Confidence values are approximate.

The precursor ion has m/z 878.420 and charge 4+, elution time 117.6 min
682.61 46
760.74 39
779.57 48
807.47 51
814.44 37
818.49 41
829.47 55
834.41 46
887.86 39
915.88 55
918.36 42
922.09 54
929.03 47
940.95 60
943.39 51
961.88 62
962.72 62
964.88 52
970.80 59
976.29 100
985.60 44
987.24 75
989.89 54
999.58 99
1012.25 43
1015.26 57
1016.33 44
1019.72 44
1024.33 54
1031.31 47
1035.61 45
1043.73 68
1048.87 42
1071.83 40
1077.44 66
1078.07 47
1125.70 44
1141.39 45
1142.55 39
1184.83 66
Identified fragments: none
Putative IDs: none found

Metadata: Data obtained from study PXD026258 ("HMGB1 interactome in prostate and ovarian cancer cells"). In terms of species, the sample is from Homo sapiens. Enzyme used for proteolysis: trypsin. The measurements used LTQ Orbitrap Velos as the mass spectrometer and CID for fragmentation. Fragments were measured at unit resolution, so match them within 0.5 m/z.